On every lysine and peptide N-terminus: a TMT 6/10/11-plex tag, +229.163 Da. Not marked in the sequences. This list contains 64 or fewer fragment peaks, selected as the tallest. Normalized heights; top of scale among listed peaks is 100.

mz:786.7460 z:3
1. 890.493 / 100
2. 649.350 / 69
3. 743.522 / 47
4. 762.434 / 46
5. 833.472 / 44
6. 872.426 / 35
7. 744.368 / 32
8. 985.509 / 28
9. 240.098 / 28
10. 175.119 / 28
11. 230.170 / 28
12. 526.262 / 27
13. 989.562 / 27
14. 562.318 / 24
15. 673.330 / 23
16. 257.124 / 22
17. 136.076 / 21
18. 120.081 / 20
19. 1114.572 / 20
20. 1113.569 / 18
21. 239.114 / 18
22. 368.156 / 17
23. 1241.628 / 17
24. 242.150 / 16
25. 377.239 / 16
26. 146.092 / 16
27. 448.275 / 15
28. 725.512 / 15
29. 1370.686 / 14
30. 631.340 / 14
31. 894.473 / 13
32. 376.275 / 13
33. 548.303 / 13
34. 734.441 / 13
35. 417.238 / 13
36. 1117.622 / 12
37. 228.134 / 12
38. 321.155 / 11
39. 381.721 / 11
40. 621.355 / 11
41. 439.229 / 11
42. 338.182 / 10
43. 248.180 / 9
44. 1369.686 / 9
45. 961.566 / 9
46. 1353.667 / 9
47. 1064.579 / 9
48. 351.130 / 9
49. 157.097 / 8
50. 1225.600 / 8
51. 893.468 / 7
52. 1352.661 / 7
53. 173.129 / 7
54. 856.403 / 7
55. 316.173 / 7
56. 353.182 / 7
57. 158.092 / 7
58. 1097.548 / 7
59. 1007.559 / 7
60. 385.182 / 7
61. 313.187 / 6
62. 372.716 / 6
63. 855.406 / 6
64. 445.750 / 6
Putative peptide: FANSLAGVQQQLQAFSTYR (very high)
Chemical formula: C103[13C]4H165N28[15N]O31 | Precursor error: -7.2 ppm | Intensity explained: 74% | Bond coverage: 18 of 18 | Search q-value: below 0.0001 | Stretches of unproven order: none
Peak labels: Imm-F 120.081, Imm-Y 136.076, internal-GV 157.097, y1-NH3 158.092, y1 175.119, internal-VQ 228.134, intact tag 230.170, internal-QL 242.150, internal-QQ 257.124, internal-LQA 313.187, y2-NH3 321.155, y2 338.182, b1 377.239, internal-QQQ 385.182, y3 439.229, b2 448.275, y4 526.262, b3 562.318, a4 621.355, b4-H2O 631.340, b4 649.350, y5 673.330, a5 734.441, y6 744.368, b5 762.434, b6 833.472, y7-NH3 855.406, y7 872.426, b7 890.493, a8 961.566, y8 985.509, b8 989.562, y9 1113.569, y9 13C 1114.572, b9 1117.622, y10 1241.628, y11-NH3 1352.661, y11-NH3 13C 1353.667, y11 1369.686, y11 13C 1370.686

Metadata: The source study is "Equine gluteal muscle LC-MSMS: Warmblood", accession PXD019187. Sample origin: Equus caballus. Sample conditions: strain: Warmblood; material: gluteus medius muscle; mixed groups: myofibrillar myopathy and control horses in one TMT10 set; extract: RIPA buffer protein extract, tryptic peptides. The peptides result from digestion with trypsin. Spectrometer: Q Exactive HF.